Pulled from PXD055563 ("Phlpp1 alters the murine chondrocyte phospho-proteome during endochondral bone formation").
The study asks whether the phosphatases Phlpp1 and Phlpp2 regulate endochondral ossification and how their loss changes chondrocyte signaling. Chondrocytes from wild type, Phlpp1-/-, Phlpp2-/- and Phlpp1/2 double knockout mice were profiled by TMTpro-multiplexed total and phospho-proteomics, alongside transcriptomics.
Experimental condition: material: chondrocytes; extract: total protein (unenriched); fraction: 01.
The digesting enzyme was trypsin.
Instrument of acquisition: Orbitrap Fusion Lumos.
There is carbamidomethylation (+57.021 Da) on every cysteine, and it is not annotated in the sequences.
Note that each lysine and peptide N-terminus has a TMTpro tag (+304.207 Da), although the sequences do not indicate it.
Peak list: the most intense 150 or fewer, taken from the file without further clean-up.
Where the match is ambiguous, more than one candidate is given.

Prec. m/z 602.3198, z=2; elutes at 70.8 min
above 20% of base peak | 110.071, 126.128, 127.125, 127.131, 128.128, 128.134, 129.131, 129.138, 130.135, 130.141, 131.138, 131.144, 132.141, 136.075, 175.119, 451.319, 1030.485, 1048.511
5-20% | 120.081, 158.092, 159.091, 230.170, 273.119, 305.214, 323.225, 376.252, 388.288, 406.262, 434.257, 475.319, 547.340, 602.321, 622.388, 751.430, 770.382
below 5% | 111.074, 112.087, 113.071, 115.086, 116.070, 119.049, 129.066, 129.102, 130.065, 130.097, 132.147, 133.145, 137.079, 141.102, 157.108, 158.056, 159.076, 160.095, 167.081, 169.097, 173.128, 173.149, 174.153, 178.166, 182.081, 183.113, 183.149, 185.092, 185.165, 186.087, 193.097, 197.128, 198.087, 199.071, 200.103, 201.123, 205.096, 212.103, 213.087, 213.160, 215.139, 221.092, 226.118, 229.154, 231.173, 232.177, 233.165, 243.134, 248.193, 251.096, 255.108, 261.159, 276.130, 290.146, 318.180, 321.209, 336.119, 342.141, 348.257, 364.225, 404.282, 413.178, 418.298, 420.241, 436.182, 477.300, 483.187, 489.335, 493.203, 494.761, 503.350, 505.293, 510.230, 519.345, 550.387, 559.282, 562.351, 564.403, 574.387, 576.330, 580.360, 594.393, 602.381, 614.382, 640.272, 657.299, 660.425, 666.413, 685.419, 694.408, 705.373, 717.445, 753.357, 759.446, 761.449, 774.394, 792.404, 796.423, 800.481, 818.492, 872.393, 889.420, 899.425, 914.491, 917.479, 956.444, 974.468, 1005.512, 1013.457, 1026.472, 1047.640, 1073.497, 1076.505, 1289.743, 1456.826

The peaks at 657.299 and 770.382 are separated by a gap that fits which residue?
Between the peaks lies a gap of 113.083, matching leucine or isoleucine (L/I), for which the residue mass is 113.084.

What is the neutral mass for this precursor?
1202.625 Da, from (m/z − 1.00728) × 2.

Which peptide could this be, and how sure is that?
EIFGYDR (confidence 99%)

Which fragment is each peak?
112.087 is imm R-17, 120.081 is imm F, 126.128 is reporter ion, 127.125 is reporter ion, 127.131 is reporter ion, 128.128 is reporter ion, 128.134 is reporter ion, 129.131 is reporter ion, 129.138 is reporter ion, 130.135 is reporter ion, 130.141 is reporter ion, 131.138 is reporter ion, 131.144 is reporter ion, 132.141 is reporter ion, 132.147 is reporter ion, 133.145 is reporter ion, 136.075 is imm Y, 137.079 is imm Y 13C, 157.108 is y1-18, 158.092 is y1-17, 175.119 is y1, 273.119 is y2-17, 290.146 is y2, 305.214 is tag ion, 318.180 is int(IFG), 336.119 is int(GYD), 406.262 is a1, 434.257 is b1, 436.182 is y3-17, 483.187 is int(FGYD), 493.203 is y4-17, 510.230 is y4, 519.345 is a2, 547.340 is b2, 602.321 is parent^2+, 640.272 is y5-17, 657.299 is y5, 666.413 is a3, 694.408 is b3, 751.430 is b4, 753.357 is y6-17, 770.382 is y6, 914.491 is b5

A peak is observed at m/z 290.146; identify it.
At m/z 290.146 the ion is y2, which denotes the last 2 residues (DR), charge 1+.

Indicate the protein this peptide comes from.
Protein SPT2 homolog (Spty2d1, Q68FG3), residues 618 to 624.